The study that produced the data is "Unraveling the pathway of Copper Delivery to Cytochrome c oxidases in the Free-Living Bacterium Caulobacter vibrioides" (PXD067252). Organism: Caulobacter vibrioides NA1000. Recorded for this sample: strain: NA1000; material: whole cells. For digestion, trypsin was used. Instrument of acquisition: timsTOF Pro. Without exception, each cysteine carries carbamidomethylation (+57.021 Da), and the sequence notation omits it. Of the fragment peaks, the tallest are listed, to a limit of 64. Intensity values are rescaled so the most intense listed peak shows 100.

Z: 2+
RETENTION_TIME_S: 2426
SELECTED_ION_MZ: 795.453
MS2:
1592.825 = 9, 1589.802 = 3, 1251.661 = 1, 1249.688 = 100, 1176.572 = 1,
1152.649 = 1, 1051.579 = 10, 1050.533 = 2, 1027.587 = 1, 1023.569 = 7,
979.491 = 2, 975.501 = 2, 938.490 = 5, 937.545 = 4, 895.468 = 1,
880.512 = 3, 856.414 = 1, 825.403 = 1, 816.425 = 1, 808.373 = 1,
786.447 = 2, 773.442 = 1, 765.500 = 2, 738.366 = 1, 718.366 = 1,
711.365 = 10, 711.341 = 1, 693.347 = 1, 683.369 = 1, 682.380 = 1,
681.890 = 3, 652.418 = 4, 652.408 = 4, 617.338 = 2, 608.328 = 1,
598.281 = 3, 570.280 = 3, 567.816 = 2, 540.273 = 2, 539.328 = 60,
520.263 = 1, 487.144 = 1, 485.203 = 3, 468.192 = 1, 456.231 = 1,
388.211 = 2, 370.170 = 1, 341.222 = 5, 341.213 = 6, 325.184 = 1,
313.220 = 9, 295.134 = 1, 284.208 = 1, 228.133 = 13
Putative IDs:
- GVAIPQSGDLIPPIGR (confident, 99%)
Mods: none; Molecular formula: C71H120N20O21; Theoretical neutral mass: 1588.8937 Da; Bonds covered: 8 of 15; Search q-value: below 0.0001; Protein match: Dual-specificity RNA pseudouridine synthase RluF (CCNA_00898, A0A0H3C4W2); Residues whose order the peaks leave open: G1-A3, Q6-S7, P12-R16
Marked peaks: b3 at 228.133 | a4 at 313.220 | b4 at 341.222 | internal PQSG at 370.170 | y5 at 539.328 | y11-H2O 2+ at 567.816 | internal PQSGDL at 598.281 | y6 at 652.418 | y13 2+ at 681.890 | b8-NH3 at 693.347 | y7 at 765.500 | precursor-H2O 2+ at 786.447 | b9-NH3 at 808.373 | b9 at 825.403 | y8 at 880.512 | y9 at 937.545 | b10 at 938.490 | b11 at 1051.579 | y11 at 1152.649 | y12 at 1249.688